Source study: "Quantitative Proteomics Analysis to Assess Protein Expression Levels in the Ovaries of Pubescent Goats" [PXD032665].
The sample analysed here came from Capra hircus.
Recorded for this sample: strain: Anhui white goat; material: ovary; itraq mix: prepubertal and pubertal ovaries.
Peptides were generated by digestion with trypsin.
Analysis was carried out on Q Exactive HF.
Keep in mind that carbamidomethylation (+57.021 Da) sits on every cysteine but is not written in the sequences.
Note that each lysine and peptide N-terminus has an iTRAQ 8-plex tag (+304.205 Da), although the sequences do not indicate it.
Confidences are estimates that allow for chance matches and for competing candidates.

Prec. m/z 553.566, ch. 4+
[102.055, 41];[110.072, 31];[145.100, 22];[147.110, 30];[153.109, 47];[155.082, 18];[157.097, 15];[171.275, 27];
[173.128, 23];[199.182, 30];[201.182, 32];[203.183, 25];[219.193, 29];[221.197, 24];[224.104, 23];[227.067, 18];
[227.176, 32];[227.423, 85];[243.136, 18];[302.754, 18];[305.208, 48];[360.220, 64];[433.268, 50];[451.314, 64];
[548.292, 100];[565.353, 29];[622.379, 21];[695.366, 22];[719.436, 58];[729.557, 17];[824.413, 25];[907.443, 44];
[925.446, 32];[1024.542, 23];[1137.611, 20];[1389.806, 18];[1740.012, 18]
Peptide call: QDFETVLLLEPGNK (prob. 0.99)
Mods: only the fixed ones; Elemental formula: C86[13C]14H163N23[15N]2O30; Theoretical neutral mass: 2210.2408 Da; Cleavages seen: 11 of 13; Observed mass: 2210.235 Da; Residues whose order the peaks leave open: L8-E10
Ion assignments:
E immonium	102.06
internal PG	155.08
internal LL-CO	199.18
internal LL	227.18
y4++	360.22
b1	433.27
y1	451.31
b2	548.29
y2	565.35
y3	622.38
b3	695.37
y4	719.44
b4	824.41
b5-H2O	907.44
b5	925.45
b6	1024.54
b7	1137.61